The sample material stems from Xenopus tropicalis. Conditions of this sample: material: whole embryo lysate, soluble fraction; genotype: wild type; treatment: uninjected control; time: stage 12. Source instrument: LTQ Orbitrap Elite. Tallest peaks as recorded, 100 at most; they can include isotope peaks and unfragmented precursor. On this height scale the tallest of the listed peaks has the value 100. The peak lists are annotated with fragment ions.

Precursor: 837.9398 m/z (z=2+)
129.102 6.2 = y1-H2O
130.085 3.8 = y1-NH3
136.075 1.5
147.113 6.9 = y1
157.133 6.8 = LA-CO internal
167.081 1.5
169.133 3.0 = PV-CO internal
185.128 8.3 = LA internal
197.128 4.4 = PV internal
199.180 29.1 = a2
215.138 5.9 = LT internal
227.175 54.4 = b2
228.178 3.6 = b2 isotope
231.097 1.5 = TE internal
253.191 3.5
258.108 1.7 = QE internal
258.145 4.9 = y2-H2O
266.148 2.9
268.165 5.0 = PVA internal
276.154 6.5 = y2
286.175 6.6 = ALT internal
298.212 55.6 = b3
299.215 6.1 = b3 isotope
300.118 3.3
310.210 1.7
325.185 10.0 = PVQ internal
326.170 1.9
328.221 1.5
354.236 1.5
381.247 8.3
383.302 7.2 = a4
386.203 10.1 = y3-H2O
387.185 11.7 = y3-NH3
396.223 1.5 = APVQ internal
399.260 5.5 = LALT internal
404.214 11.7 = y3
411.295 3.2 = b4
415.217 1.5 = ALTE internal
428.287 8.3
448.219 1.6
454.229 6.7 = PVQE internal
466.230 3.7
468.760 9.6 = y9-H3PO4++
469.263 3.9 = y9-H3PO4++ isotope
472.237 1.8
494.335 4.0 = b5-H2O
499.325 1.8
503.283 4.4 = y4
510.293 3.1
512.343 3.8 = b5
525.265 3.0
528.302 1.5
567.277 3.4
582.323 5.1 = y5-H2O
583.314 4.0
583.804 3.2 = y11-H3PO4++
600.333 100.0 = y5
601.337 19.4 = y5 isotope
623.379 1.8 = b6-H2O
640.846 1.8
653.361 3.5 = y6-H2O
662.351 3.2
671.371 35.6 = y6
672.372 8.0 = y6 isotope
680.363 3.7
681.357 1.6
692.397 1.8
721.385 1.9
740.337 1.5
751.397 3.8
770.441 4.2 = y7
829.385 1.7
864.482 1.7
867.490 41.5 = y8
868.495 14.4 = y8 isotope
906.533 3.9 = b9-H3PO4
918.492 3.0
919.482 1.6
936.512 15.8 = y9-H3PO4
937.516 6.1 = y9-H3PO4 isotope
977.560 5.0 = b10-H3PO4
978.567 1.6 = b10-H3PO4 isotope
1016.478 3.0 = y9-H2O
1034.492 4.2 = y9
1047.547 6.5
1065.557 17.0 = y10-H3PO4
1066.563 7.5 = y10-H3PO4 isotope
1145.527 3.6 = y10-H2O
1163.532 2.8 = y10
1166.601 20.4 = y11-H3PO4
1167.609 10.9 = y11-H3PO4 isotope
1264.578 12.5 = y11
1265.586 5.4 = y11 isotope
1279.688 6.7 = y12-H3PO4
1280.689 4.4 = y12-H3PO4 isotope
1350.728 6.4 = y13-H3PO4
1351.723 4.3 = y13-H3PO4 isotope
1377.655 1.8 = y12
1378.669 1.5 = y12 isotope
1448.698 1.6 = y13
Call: LLALTES(ph)PVAPVQEK - high, 99%
Chemical formula: C72H124N17O26P
Calculated mass: 1673.8641 Da
Precursor mass error: +0.6 ppm
Bonds covered: 13 of 14
Residues whose order the peaks leave open: none